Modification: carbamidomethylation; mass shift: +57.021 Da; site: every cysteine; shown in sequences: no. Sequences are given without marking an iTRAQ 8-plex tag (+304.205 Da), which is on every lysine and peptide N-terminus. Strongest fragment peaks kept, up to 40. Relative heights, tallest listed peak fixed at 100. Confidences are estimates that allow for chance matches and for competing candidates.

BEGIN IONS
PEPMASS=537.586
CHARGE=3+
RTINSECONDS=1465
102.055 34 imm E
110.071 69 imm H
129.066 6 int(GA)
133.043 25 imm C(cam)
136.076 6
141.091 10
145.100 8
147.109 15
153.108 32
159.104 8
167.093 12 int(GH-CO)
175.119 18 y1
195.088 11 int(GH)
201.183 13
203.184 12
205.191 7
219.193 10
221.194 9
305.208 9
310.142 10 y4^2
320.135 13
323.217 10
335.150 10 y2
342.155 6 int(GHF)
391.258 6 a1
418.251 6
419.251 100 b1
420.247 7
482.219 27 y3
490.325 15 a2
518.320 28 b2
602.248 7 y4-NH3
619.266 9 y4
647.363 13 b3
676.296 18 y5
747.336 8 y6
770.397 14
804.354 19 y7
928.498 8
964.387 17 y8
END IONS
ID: NVECGAGHFCR (high, 99%)
Molecular formula: C59[13C]7H103N22[15N]O20S2
Calculated mass: 1609.7396 Da
Matched intensity: 71%
Bond coverage: 10 of 10
Precursor neutral mass: 1609.736 Da

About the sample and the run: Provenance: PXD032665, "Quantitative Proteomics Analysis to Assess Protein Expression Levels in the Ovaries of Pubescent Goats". organism=Capra hircus. The sample: strain: Anhui white goat; material: ovary; itraq mix: prepubertal and pubertal ovaries. The proteins were cleaved with trypsin. Mass spectrometer: Q Exactive HF.